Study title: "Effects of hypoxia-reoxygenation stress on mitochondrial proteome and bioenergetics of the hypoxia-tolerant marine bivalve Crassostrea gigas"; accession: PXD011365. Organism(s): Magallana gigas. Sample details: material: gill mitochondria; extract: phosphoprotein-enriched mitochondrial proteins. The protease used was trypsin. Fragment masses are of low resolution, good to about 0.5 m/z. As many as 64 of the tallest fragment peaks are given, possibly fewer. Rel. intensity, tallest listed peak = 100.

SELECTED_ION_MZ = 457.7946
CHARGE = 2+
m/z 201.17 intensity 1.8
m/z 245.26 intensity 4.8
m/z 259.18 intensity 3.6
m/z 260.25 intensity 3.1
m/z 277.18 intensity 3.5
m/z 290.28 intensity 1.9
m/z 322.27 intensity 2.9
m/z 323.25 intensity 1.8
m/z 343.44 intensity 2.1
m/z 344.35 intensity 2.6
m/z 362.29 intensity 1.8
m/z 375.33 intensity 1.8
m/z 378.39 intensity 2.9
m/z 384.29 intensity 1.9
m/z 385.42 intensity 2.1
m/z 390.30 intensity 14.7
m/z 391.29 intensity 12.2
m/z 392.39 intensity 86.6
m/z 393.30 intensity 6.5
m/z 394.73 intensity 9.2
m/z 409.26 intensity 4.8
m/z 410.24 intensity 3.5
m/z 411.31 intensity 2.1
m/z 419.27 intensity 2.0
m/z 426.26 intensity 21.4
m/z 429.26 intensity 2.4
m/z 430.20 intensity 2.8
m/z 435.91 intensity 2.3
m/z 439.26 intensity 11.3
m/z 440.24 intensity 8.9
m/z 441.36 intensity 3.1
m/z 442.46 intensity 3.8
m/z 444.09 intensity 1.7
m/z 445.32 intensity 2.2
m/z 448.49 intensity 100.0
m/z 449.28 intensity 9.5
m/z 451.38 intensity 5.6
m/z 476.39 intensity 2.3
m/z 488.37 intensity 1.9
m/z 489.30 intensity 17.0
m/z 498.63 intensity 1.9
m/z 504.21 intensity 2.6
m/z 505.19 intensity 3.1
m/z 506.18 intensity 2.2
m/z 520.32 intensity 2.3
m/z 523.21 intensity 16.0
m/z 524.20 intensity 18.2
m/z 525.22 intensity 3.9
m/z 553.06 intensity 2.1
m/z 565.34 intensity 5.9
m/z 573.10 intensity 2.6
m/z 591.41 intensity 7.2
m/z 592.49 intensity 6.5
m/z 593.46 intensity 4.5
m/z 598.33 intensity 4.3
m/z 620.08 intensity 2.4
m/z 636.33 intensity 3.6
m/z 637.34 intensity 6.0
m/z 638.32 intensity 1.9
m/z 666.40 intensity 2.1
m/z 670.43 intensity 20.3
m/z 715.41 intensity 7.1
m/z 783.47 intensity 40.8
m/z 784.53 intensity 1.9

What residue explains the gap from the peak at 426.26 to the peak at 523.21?
The peaks are 96.95 apart, matching proline (P) with residue mass 97.05.

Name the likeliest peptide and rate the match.
RGIVPFLL
Reliability: 98%
Runners-up: -

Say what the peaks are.
y2 245.26, y3 or b7 2+ 392.39, b4-NH3 409.26, b4 426.26, p-H2O 2+ 448.49, y4 489.30, b5 523.21, b6 670.43, b7 783.47, b7 isotope 784.53